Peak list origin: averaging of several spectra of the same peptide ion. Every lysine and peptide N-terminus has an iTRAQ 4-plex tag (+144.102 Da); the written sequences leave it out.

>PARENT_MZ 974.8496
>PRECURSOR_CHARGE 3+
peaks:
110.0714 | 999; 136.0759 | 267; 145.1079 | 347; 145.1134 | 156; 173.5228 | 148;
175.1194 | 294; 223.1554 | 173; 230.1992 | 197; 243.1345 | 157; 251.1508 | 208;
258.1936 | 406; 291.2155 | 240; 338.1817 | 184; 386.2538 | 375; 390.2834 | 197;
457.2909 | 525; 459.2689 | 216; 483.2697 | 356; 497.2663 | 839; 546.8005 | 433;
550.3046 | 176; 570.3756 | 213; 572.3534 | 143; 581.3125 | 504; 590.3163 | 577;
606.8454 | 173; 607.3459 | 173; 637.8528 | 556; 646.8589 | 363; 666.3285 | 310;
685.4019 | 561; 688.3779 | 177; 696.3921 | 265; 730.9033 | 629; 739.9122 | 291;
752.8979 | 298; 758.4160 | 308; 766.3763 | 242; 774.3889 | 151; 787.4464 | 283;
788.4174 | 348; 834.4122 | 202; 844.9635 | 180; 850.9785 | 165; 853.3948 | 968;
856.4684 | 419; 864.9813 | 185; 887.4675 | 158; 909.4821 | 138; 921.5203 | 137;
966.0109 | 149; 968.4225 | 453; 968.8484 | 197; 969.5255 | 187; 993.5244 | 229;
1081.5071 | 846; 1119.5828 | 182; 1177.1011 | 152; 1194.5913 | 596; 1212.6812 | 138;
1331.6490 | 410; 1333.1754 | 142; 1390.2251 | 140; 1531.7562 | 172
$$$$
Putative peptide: LQALDGNHVSLVSLHLLDSGFSHYR
Conf.: 0.99
Modified residues: only the fixed ones | Elemental formula: C128[13C]3H204N37[15N]O38 | Monoisotopic mass: 2921.5270 Da | Source protein: Proliferating cell nuclear antigen 1 (PCNA1, P61074) | Position in protein: 37-61 | Taxon: Plasmodium falciparum | Order taken from the database: G6-N7, S19-H23
What each peak is:
110.0714: immonium H
136.0759: immonium Y
145.1079: cleaved tag
175.1194: y1
223.1554: LH-CO internal
230.1992: a1
251.1508: LH internal
258.1936: b1
338.1817: y2
386.2538: b2
457.2909: b3
497.2663: b8 2+
546.8005: b9 2+
570.3756: b4
581.3125: b10-H2O 2+
590.3163: b10 2+
637.8528: b11-H2O 2+
646.8589: b11 2+
666.3285: y11 2+
685.4019: b5
696.3921: b12 2+
730.9033: b13-H2O 2+
739.9122: b13 2+
787.4464: b14-H2O 2+
853.3948: y7
856.4684: b7
864.9813: b15 2+
921.5203: b16 2+
968.4225: y8
968.8484: precursor-H2O 3+
993.5244: b8
1081.5071: y9
1119.5828: y20 2+
1194.5913: y10
1331.6490: y11
1333.1754: y24 2+
1531.7562: y13

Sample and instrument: Sample from Plasmodium falciparum. Fragmentation | HCD.